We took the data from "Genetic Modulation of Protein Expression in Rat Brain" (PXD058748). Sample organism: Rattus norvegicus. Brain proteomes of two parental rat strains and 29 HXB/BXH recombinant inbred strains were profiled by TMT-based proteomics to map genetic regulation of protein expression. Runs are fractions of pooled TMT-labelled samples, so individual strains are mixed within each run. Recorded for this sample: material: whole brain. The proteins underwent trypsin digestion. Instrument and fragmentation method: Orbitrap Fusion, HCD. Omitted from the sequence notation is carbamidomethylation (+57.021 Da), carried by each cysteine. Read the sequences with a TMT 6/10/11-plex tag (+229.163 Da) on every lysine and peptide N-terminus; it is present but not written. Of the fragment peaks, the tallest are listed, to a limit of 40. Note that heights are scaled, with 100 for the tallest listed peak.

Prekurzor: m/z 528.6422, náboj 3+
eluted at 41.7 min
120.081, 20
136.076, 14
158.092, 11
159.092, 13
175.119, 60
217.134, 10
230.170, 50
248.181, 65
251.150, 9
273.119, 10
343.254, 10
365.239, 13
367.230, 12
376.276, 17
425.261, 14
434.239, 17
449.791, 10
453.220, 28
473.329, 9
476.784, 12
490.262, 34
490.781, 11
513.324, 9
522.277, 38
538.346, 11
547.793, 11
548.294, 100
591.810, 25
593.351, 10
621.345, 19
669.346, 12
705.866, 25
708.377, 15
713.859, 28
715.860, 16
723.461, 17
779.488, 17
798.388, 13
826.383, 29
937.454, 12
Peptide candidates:
#1 YEVSPGALLHLR (confidence 99%)
Modifications: only the fixed ones
Elemental formula: C70[13C]4H119N18[15N]O19
Precursor error: +0.9 ppm
Matched intensity: 32%
Bonds covered: 7 of 11
From protein: Receptor-type tyrosine-protein phosphatase N2 (Ptprn2, Q63475)
Position in protein: 71-82
Species: Rattus norvegicus
Observed mass: 1582.905 Da
Fragment assignments:
120.081, 20 <unknown>
136.076, 14 <imm Y>
158.092, 11 <y1-17>
159.092, 13 <unknown>
175.119, 60 <y1>
217.134, 10 <unknown>
230.170, 50 <intact tag>
248.181, 65 <unknown>
251.150, 9 <unknown>
273.119, 10 <unknown>
343.254, 10 <unknown>
365.239, 13 <a1>
367.230, 12 <unknown>
376.276, 17 <unknown>
425.261, 14 <y3>
434.239, 17 <unknown>
449.791, 10 <unknown>
453.220, 28 <unknown>
473.329, 9 <unknown>
476.784, 12 <unknown>
490.262, 34 <unknown>
490.781, 11 <unknown>
513.324, 9 <unknown>
522.277, 38 <b2>
538.346, 11 <y4>
547.793, 11 <unknown>
548.294, 100 <unknown>
591.810, 25 <unknown>
593.351, 10 <a3>
621.345, 19 <b3>
669.346, 12 <unknown>
705.866, 25 <unknown>
708.377, 15 <b4>
713.859, 28 <unknown>
715.860, 16 <unknown>
723.461, 17 <unknown>
779.488, 17 <y7>
798.388, 13 <unknown>
826.383, 29 <unknown>
937.454, 12 <unknown>